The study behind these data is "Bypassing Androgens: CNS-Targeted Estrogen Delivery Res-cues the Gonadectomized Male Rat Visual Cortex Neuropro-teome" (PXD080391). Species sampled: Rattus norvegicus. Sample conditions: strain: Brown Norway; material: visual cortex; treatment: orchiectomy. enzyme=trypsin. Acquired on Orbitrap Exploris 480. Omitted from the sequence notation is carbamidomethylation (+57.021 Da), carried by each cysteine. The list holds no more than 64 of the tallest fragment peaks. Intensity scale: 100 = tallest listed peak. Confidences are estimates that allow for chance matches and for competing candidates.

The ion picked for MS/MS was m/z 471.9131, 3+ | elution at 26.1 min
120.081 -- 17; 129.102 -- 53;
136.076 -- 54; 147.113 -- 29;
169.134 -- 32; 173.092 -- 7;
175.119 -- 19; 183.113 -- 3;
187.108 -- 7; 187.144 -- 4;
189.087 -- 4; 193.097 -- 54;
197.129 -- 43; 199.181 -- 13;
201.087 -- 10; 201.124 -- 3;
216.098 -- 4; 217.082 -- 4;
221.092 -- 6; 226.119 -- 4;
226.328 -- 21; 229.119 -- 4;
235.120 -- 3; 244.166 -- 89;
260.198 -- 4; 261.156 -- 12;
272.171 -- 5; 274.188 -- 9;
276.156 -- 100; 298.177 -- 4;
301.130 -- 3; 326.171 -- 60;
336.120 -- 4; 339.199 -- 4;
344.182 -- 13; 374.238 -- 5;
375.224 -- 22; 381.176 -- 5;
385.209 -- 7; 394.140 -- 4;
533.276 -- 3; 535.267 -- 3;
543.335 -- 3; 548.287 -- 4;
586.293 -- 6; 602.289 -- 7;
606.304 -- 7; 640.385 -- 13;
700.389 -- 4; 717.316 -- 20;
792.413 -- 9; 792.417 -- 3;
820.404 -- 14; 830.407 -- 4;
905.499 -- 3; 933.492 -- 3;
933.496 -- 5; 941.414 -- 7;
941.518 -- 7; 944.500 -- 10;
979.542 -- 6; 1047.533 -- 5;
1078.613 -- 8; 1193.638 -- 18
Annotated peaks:
y1-H2O: 129.102
immonium Y: 136.076
y1: 147.113
a2: 193.097
b2: 221.092
y2: 261.156
b3: 336.120
y3: 374.238
y8: 979.542
y9: 1078.613
y10: 1193.638
Sequences that fit:
* GYDVTRNPHLNK, 99%
Modifications: none; Calculated monoisotopic mass: 1412.7161 Da; Error: +1.0 ppm; Cleavages seen: 6 of 11